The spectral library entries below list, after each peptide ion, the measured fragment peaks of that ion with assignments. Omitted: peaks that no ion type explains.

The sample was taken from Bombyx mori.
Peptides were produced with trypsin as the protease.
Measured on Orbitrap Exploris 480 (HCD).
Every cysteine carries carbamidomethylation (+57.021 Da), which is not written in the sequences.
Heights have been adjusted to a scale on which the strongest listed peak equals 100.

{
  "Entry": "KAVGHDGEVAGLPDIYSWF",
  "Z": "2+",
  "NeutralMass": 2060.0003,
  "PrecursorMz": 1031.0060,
  "peaks": [[159.092, 60.6, "W immonium"], [200.140, 6.5, "b2"], [213.088, 37.4, "int(PD)"], [228.134, 6.6, "int(AVG)"], [246.124, 16.1, "int(SW-28)"], [274.120, 24.9, "int(SW)"], [326.173, 30.8, "int(LPD)"], [352.167, 16.6, "y2"], [489.236, 10.3, "int(PDIY)"], [511.257, 16.4, "b11^2+"], [567.800, 24.3, "b12^2+"], [576.271, 9.2, "int(PDIYS)"], [608.316, 7.9, "b6"], [673.842, 24.7, "b14^2+"], [730.386, 12.0, "b15^2+"], [794.384, 10.9, "b8"], [846.436, 5.6, "b17-18^2+"], [865.451, 6.0, "a9"], [893.446, 16.0, "b9"], [927.424, 9.5, "y7"], [964.488, 18.5, "b10"], [1021.506, 22.7, "b11"], [1106.597, 15.7, "a12"], [1116.587, 8.0, "b12-18"], [1117.586, 9.4, "b12-18 iso1"], [1134.593, 100.0, "b12"], [1346.672, 19.2, "b14"], [1459.762, 15.9, "b15"], [1622.822, 10.8, "b16"], [1691.865, 10.5, "b17-18"], [1692.845, 6.0, "b17-17"], [1709.863, 9.7, "b17"]]
}
Probability: 99%